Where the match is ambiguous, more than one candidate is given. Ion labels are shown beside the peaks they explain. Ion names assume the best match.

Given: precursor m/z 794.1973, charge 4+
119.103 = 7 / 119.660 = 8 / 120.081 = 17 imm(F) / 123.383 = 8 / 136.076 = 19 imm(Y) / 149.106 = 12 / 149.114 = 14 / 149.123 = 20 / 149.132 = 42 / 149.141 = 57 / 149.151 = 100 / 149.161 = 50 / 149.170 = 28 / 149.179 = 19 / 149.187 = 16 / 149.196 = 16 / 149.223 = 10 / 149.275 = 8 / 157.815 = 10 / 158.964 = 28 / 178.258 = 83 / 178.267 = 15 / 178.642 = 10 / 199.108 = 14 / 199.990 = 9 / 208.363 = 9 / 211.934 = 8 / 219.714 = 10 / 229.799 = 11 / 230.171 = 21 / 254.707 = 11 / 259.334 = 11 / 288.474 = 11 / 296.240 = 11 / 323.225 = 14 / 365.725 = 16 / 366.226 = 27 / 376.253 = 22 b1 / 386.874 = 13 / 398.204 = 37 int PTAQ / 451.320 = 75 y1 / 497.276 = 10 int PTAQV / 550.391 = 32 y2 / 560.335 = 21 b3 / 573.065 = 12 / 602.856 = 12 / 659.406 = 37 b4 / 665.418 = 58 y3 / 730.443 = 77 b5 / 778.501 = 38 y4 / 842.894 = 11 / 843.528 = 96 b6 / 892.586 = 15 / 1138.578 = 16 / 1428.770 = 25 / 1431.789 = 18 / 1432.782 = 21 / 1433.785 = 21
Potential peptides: {"(tmtpro)-APSVALPTAQVSTDSGYFSVLLDVK(tmtpro)": "90%"}
PTMs: a TMTpro tag on the N-terminus and a TMTpro tag on K25
Elemental formula: C132[13C]14H235N29[15N]4O44
Theoretical neutral mass: 3172.7517 Da
Mass error: +2.6 ppm
Matched intensity: 37%
Backbone bonds with an ion: 9 of 24
Source protein: Heat shock protein beta-6 (Hspb6, Q5EBG6)
Observed mass: 3172.760 Da
Order not shown by the fragments: P2-S3, P7-L21

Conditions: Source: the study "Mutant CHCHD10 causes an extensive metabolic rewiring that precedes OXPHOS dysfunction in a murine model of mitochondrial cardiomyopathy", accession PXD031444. The sample analysed here came from Mus musculus. Experimental condition: material: heart. The digestion used trypsin. Fragmentation by HCD; spectra measured on Orbitrap Fusion Lumos.